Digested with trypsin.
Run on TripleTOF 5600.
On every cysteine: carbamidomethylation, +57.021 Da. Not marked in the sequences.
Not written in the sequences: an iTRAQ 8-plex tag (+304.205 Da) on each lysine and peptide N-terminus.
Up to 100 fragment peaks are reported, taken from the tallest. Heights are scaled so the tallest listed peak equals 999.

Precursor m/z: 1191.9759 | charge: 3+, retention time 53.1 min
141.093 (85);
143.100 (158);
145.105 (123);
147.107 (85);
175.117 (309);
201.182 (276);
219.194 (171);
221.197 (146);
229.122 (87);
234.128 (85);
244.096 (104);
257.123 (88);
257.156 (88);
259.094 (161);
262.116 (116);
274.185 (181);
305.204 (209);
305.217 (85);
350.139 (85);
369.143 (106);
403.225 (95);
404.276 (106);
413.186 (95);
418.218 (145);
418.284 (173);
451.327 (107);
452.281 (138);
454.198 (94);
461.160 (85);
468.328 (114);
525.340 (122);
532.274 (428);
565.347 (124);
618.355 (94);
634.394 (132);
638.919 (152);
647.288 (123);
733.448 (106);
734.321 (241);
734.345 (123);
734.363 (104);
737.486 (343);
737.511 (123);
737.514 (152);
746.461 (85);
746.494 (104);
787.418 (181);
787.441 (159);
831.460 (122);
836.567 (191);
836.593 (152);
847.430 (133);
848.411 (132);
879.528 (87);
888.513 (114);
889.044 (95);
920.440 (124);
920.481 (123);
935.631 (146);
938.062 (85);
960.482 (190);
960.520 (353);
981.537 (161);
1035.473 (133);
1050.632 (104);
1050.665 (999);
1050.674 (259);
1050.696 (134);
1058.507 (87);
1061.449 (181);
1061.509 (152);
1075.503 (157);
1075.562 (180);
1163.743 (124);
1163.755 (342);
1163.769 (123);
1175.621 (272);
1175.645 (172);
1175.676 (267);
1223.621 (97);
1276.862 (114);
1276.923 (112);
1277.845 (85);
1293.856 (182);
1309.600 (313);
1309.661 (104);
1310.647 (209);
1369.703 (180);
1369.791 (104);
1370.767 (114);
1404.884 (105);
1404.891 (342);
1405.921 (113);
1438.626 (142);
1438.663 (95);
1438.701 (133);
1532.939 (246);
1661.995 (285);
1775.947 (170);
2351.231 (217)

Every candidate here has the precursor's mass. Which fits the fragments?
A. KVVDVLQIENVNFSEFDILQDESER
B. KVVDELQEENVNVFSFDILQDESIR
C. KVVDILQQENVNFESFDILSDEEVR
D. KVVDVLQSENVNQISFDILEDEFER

Best fit: C

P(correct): 99%
Fragment annotation: 175.117 y1, 257.156 y2-17, 274.185 y2, 403.225 y3, 468.328 b3^2+, 532.274 y4, 638.919 b6^2+, 647.288 y5, 734.321 y6, 737.514 b1, 836.593 b2, 847.430 y7, 879.528 b10-18^2+, 888.513 b10^2+, 935.631 b3, 938.062 b11^2+, 960.482 y8, 1050.674 b4, 1058.507 y9-17, 1075.503 y9, 1163.755 b5, 1276.862 b6, 1309.600 y11, 1404.891 b7, 1438.663 y12, 1532.939 b8, 1661.995 b9